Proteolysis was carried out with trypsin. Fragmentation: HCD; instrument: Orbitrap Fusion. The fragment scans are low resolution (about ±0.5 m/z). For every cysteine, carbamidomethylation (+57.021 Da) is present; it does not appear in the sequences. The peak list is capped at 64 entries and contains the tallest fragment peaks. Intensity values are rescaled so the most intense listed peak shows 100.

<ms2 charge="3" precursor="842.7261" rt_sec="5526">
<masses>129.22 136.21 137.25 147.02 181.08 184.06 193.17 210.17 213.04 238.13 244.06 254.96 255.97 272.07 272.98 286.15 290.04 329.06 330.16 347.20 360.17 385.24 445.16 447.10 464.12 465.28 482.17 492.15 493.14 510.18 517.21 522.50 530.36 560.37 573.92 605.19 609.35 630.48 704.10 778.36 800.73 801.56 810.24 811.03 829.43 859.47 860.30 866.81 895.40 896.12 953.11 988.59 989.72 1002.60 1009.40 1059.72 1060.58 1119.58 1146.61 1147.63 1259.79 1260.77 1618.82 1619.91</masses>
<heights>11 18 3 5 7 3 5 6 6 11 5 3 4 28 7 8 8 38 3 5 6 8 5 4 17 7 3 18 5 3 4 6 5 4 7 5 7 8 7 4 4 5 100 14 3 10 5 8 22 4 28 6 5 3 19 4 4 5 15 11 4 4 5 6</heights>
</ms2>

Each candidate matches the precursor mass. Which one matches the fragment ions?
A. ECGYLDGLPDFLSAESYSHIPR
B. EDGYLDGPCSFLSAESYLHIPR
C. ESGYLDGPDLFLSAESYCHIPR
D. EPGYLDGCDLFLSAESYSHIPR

ECGYLDGLPDFLSAESYSHIPR, candidate A.

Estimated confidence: 0.99
Fragment ions:
immonium Y 136.21
y3 2+ 193.17
y2 or b2-H2O 272.07
b2 290.04
b3-H2O 329.06
b3 347.20
y3 385.24
a4 482.17
b4-H2O 492.15
b4-H2O isotope 493.14
b4 510.18
y9 2+ 530.36
y10 2+ 573.92
b5-H2O 605.19
y5 609.35
y11 2+ 630.48
y12 2+ 704.10
y14 2+ 810.24
y7 859.47
y7 isotope 860.30
y16 2+ 895.40
y8 988.59
y18 2+ 1009.40
y10 1146.61
y10 isotope 1147.63
y14 1618.82
y14 isotope 1619.91